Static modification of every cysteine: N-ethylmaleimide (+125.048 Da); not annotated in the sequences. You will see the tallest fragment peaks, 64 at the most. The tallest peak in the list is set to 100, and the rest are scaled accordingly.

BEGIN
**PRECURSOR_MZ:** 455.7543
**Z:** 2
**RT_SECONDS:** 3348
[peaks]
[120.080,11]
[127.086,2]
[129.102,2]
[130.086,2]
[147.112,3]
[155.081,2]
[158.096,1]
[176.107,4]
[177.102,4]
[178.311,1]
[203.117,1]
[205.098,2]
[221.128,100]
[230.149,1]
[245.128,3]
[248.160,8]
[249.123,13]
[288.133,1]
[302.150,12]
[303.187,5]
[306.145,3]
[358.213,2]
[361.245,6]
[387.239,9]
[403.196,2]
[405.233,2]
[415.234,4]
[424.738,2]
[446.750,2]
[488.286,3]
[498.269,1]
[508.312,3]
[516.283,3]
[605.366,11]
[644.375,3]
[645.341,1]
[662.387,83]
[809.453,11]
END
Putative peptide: TFGPFITK 99%
PTMs: none; Mass error: -2.1 ppm; Matched intensity: 92%; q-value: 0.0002
Annotated peaks: 120.08 F immonium; 127.09 internal GP-CO; 129.10 y1-H2O+; 130.09 y1-NH3+; 147.11 y1+; 155.08 internal GP; 177.10 internal FG-CO; 205.10 internal FG; 221.13 a2+; 230.15 y2-H2O+; 245.13 internal PF; 248.16 y2+; 249.12 b2+; 288.13 b3-H2O+; 302.15 internal FGP; 303.19 y5++; 306.15 b3+; 358.21 internal PFI; 361.25 y3+; 403.20 b4+; 405.23 y7++; 415.23 internal GPFI; 446.75 p-H2O++; 508.31 y4+; 605.37 y5+; 644.38 y6-H2O+; 645.34 b6-H2O+; 662.39 y6+; 809.45 y7+

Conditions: Species listed for the study: Yarrowia lipolytica and Rhodotorula toruloides. Sample details: strain: IFO0880; material: cells; method: label-free data-dependent acquisition, Orbitrap Fusion Lumos. Digest: trypsin. The experiment used HCD for fragmentation.